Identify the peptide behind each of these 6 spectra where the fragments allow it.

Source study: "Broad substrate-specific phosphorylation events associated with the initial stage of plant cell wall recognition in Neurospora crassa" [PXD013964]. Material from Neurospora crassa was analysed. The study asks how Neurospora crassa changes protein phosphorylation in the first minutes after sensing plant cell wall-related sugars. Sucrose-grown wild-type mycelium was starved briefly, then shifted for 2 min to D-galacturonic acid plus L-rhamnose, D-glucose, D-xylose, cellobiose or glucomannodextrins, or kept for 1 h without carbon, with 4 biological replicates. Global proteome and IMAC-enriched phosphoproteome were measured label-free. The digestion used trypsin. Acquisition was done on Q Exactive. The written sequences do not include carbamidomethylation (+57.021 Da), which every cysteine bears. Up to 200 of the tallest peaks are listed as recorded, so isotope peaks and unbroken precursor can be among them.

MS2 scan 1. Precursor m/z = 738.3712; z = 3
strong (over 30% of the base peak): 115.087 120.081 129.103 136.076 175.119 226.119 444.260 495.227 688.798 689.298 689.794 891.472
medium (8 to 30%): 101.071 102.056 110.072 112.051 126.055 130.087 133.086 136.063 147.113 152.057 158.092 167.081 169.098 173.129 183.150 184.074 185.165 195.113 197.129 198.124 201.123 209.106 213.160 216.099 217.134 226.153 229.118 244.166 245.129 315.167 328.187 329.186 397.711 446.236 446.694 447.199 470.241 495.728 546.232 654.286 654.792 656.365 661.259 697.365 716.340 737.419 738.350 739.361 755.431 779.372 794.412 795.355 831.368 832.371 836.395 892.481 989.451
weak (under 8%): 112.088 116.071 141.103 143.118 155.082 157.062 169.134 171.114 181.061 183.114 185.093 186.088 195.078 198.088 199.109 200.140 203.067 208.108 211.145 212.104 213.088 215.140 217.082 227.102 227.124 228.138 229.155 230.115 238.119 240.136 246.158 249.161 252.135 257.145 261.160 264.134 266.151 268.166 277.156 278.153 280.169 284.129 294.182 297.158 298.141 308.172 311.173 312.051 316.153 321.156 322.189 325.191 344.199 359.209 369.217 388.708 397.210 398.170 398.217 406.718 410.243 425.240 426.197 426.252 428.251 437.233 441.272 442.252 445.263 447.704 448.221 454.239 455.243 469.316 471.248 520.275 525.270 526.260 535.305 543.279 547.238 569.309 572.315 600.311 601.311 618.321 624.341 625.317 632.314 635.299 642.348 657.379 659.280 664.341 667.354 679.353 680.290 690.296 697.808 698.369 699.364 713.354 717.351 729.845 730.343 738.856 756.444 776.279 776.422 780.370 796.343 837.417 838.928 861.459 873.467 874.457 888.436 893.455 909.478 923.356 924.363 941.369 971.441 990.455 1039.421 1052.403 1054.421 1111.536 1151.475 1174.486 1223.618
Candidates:
1) VLDLSQVPFPQPPPSS(+79.97)PTAR (confidence 0.80)
2) VLDLSQVPFPQPPPS(+79.97)SPTAR (confidence 0.20)
Species: Neurospora crassa
Observed mass: 2212.092 Da
Assigned peaks (first sequence):
imm. Q 101.071
imm. R-17 112.088
imm. F 120.081
y1-17 158.092
y1 175.119
a2 185.165
b2 213.160
y2 246.158
y5-98(2+) 257.145
internal SQV-18 297.158
internal DLS-18 298.141
internal SQV 315.167
internal DLS 316.153
b3 328.187
internal VPF 344.199
y8-98(2+) 397.711
y7(2+) 398.170
y4-18 426.252
internal LSQV 428.251
b4 441.272
y4 444.260
y4 isotope 445.263
y9-98(2+) 446.236
y8(2+) 446.694
y8(2+) isotope 447.199
y8(2+) 2nd isotope 447.704
internal PFPQ 470.241
internal PFPQ isotope 471.248
y9(2+) 495.227
y9(2+) isotope 495.728
y6-98 600.311
y6-98 isotope 601.311
b6 656.365
y6-18 680.290
y7-98 697.365
y7-98 isotope 698.369
y13(2+) 729.845
y13(2+) isotope 730.343
b7 755.431
y14(2+) 779.372
y8-98 794.412
y7 795.355
y9-98 891.472
y9-98 isotope 892.481
y9-18 971.441
y9 989.451
y9 isotope 990.455

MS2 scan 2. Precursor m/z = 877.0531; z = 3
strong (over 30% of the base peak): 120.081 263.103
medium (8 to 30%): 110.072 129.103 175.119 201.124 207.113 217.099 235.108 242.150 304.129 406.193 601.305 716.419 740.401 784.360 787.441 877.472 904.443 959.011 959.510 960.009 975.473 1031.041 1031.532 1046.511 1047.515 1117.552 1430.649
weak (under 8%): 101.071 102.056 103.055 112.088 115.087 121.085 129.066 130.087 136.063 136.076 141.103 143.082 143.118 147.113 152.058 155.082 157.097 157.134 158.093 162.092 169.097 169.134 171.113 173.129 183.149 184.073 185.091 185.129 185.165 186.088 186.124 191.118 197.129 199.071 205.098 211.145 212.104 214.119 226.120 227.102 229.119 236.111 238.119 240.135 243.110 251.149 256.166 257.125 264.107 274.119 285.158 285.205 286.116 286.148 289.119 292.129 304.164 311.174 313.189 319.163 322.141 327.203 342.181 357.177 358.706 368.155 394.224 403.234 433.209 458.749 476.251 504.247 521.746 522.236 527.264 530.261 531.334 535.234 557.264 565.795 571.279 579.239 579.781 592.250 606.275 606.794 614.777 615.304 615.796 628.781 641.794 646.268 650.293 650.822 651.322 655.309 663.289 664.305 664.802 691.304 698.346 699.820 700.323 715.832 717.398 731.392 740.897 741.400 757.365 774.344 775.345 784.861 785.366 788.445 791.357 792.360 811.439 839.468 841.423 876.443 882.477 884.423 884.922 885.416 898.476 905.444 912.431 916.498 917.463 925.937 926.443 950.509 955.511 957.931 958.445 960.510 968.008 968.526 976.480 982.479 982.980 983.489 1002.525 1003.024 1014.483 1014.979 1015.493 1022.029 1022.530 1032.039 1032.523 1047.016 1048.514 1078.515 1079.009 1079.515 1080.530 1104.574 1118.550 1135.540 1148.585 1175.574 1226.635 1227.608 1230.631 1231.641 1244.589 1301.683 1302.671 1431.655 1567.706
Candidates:
1) FDLGALM(+15.99)SLHGES(+79.97)GSDEAGQKVER (confidence 0.80)
2) FDLGALM(+15.99)SLHGESGS(+79.97)DEAGQKVER (confidence 0.10)
Species: Neurospora crassa
Observed mass: 2628.137 Da
Assigned peaks (first sequence):
imm. Q 101.071
imm. E 102.056
imm. H 110.072
imm. R-17 112.088
imm. F 120.081
imm. F isotope 121.085
internal GA 129.066
internal LG-28 143.118
internal AL-28 157.134
y1-17 158.093
internal LG 171.113
internal SL-28 173.129
y1 175.119
internal AL 185.129
internal GQ 186.088
internal SL 201.124
internal DL 229.119
a2 235.108
a2 isotope 236.111
internal LGA 242.150
internal AGQ 257.125
b2 263.103
b2 isotope 264.107
y2-18 286.148
y2 304.164
internal DLGA 357.177
y6(2+) 358.706
y7(2+) 394.224
y3 403.234
b4 433.209
y8(2+) 458.749
a5 476.251
b5 504.247
y4 531.334
b11(2+) 579.781
y12-17(2+) 663.289
y14-98(2+) 715.832
y6 716.419
y15-98(2+) 784.360
y15-98(2+) isotope 784.861
y15-98(2+) 2nd isotope 785.366
y7 787.441
y7 isotope 788.445
y17-98(2+) 884.423
y17-98(2+) isotope 884.922
y17-98(2+) 2nd isotope 885.416
y8-18 898.476
y8 916.498
y18-98(2+) 957.931
y9-17 1014.483
y9-17 isotope 1015.493
y9 1031.532
y21-98(2+) 1078.515
y21-98(2+) isotope 1079.009
y21-98(2+) 2nd isotope 1079.515
y11 1175.574
y12-98 1244.589
y14-98 1430.649
y14-98 isotope 1431.655
y15-98 1567.706

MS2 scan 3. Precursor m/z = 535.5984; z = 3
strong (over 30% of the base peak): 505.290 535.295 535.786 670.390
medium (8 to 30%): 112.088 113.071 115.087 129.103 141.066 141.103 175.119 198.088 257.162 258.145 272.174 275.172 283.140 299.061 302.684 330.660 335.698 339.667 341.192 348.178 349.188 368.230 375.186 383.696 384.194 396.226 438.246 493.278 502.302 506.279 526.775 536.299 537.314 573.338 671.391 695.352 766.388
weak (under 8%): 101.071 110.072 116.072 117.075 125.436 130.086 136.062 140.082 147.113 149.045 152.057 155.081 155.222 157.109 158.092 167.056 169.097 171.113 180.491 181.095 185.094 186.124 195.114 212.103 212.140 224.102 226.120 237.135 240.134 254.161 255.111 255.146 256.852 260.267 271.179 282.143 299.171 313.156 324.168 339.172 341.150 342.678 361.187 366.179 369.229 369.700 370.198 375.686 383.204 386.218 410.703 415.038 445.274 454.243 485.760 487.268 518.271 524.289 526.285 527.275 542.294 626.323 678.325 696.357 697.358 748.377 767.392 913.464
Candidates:
1) S(+79.97)AGGKPTNAAPAGGIQK (confidence 0.99)
Monoisotopic mass: 1603.7719 Da
Explained intensity: 35%
Species: Neurospora crassa
Observed mass: 1603.773 Da
Residues whose order the peaks leave open: S1-A10, G14-I15
Assigned peaks:
imm. Q 101.071
y1-18 129.103
y1-17 130.086
b2-98 141.066
y1 147.113
b3-98 198.088
internal PAG 226.120
internal AAP 240.134
b4-98 255.111
y2-18 257.162
y2-17 258.145
y2 275.172
internal PAGG 283.140
internal GIQ 299.171
y7(2+) 335.698
b8-98(2+) 348.178
b5-98 383.204
b9-98(2+) 383.696
b9-98(2+) isotope 384.194
internal PAGGI 396.226
y4 445.274
y5 502.302
y6 573.338
y7 670.390
y7 isotope 671.391
b8-98 695.352
b8-98 isotope 696.357
b8-98 2nd isotope 697.358
b9-98 766.388
b9-98 isotope 767.392

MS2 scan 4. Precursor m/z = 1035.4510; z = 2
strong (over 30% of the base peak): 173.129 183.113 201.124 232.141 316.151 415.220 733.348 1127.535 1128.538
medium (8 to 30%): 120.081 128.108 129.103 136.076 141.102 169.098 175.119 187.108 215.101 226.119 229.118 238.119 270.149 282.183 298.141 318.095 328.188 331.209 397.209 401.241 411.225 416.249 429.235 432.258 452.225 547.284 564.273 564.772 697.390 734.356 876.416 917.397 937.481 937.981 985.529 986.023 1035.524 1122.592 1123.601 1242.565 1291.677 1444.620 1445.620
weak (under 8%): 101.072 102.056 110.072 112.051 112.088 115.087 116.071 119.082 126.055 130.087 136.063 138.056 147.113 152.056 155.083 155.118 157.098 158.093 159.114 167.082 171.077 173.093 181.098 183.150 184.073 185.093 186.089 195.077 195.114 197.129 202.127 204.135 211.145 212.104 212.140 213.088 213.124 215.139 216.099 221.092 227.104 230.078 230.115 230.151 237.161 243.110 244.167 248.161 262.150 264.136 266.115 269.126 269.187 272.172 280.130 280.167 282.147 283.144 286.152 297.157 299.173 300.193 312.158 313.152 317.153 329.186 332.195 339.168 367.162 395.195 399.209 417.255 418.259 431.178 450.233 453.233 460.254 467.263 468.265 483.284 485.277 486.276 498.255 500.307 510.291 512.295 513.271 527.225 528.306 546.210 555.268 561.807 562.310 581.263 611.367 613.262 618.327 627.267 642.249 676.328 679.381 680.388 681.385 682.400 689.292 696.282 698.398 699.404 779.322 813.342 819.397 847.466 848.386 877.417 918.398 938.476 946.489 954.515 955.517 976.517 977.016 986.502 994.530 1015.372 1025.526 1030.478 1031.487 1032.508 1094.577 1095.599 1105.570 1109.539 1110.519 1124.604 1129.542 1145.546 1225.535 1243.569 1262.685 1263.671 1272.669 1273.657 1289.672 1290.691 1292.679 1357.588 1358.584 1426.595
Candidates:
1) VTVDISDDPIS(+79.97)DGEDTVGR (confidence 0.99)
Monoisotopic mass: 2068.8838 Da
Explained intensity: 53%
Species: Neurospora crassa
Observed mass: 2068.887 Da
Residues whose order the peaks leave open: V1-T2, S6-D8, P9-I10
Assigned peaks:
imm. E 102.056
imm. R-17 112.088
internal VG-28 129.103
internal VG 157.098
y1-17 158.093
a2 173.129
y1 175.119
b2-18 183.113
internal PI-28 183.150
internal DP-28 185.093
b2 201.124
b2 isotope 202.127
internal PI 211.145
internal DP 213.088
internal DI 229.118
y2 232.141
b3-18 282.183
internal TVD-18 298.141
b3 300.193
internal TVD 316.151
internal TVD isotope 317.153
internal SDD 318.095
internal VDI 328.188
y3 331.209
b4-18 397.209
b4 415.220
internal TVDI 429.235
internal DISD 431.178
y4 432.258
a5 500.307
b5-18 510.291
b5 528.306
y5 547.284
y11-98(2+) 564.273
y11-98(2+) isotope 564.772
y11(2+) 613.262
y6 676.328
y7 733.348
y7 isotope 734.356
y8 848.386
y9-98 917.397
y9-98 isotope 918.398
y9 1015.372
y10-98 1030.478
y10-98 isotope 1031.487
y11-98 1127.535
y11-98 isotope 1128.538
y11-98 2nd isotope 1129.542
y12-98 1242.565
y12-98 isotope 1243.569
y13-98 1357.588
y13-98 isotope 1358.584
y14-98 1444.620
y14-98 isotope 1445.620

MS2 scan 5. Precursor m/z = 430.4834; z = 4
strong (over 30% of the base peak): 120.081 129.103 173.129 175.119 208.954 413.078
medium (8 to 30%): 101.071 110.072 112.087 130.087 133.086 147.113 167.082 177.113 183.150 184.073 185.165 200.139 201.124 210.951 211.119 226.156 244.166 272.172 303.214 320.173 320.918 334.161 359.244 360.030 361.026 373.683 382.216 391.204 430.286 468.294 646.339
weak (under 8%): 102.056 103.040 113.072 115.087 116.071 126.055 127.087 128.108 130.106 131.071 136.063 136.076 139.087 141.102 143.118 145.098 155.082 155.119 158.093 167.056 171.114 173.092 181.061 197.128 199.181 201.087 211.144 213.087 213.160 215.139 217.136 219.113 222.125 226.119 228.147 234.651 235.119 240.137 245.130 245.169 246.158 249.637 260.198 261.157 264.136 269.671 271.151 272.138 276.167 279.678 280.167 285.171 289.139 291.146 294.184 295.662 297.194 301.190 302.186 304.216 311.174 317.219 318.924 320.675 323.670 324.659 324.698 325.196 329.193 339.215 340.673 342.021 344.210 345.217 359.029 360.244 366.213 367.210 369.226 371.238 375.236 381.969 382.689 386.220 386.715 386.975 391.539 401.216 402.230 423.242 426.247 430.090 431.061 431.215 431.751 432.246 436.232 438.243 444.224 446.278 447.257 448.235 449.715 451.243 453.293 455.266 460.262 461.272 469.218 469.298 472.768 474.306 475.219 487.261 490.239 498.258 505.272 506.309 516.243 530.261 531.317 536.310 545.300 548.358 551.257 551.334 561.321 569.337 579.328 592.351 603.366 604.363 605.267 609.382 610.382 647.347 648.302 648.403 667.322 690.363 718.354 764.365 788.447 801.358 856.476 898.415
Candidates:
1) TVAKPAKS(+79.97)PITAETPK (confidence 0.85)
Monoisotopic mass: 1717.9016 Da
Explained intensity: 20%
Species: Neurospora crassa
Observed mass: 1717.904 Da
Residues whose order the peaks leave open: T1-V2, A3-S8, P9-I10, A12-E13
Assigned peaks:
imm. E 102.056
y1-18 129.103
y1-17 130.087
y1-18 isotope 130.106
y1 147.113
a2 173.129
b2 201.124
y2-18 226.156
y2 244.166
y2 isotope 245.169
b6-17(2+) 276.167
y6(2+) 323.670
y3 345.217
y5 545.300
y6 646.339
y6 isotope 647.347
y8 856.476

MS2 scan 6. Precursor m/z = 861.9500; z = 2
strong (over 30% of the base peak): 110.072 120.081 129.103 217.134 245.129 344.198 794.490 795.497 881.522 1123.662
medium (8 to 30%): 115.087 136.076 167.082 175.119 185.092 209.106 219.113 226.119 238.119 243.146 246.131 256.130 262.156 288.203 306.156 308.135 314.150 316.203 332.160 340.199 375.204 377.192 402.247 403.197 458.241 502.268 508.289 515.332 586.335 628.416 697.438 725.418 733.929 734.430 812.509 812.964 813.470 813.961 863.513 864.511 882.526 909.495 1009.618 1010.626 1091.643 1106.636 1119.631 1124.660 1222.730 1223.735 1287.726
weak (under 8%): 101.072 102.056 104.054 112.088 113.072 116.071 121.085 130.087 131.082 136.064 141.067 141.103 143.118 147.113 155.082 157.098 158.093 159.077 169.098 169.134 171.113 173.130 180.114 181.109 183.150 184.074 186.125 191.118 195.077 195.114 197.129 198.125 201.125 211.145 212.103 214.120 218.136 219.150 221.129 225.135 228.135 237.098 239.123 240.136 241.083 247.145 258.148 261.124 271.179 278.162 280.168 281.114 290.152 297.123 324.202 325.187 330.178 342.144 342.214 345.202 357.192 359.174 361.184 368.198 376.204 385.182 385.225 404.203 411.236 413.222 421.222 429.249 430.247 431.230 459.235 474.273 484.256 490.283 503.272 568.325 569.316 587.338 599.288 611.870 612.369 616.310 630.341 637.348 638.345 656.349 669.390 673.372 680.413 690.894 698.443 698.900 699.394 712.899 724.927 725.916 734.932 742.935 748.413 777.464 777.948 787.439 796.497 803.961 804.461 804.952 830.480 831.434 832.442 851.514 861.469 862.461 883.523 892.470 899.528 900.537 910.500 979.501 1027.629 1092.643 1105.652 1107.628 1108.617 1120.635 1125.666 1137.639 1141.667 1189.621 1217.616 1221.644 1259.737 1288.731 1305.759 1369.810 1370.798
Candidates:
1) ASPFVNKSPS(+79.97)LLNLR (confidence 0.95)
Monoisotopic mass: 1721.8866 Da
Explained intensity: 60%
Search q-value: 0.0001
Species: Neurospora crassa
Observed mass: 1721.885 Da
Residues whose order the peaks leave open: A1-S2, P9-S10
Assigned peaks:
imm. R-17 112.088
imm. F 120.081
imm. F isotope 121.085
a2 131.082
b2-18 141.067
internal SP-28 157.098
y1-17 158.093
b2 159.077
internal SP-18 167.082
y1 175.119
internal SP 185.092
internal VN-28 186.125
internal VN 214.120
internal PF-28 217.134
internal PF-28 isotope 218.136
internal FV-28 219.150
a3 228.135
b3-18 238.119
b3-18 isotope 239.123
internal NK 243.146
internal PF 245.129
internal PF isotope 246.131
internal FV 247.145
b3 256.130
y2-17 271.179
y2 288.203
internal SPF-18 314.150
internal NKS 330.178
internal SPF 332.160
internal VNK 342.214
internal PFV 344.198
internal PFV isotope 345.202
a4 375.204
a4 isotope 376.204
y3-17 385.225
y3 402.247
b4 403.197
b4 isotope 404.203
internal VNKS 429.249
internal SPFV 431.230
internal PFVN 458.241
a5 474.273
b5-18 484.256
b5 502.268
b5 isotope 503.272
y4 515.332
internal PFVNK 586.335
internal PFVNK isotope 587.338
b6-17 599.288
y11-98(2+) 611.870
y11-98(2+) isotope 612.369
b6 616.310
y5 628.416
internal PFVNKS 673.372
y6-98 697.438
y6-98 isotope 698.443
y13-98(2+) 733.929
y13-98(2+) isotope 734.430
y13-98(2+) 2nd isotope 734.932
y7-98 794.490
y7-98 isotope 795.497
y7-98 2nd isotope 796.497
prec-98(2+) 812.964
prec-98(2+) isotope 813.470
b8 831.434
b8 isotope 832.442
y8-98 881.522
y8-98 isotope 882.526
y8-98 2nd isotope 883.523
y7 892.470
y8 979.501
y9-98 1009.618
y9-98 isotope 1010.626
y10-98 1123.662
y10-98 isotope 1124.660
y10-98 2nd isotope 1125.666
y10 1221.644
y11-98 1222.730
y11-98 isotope 1223.735
y12-98 1369.810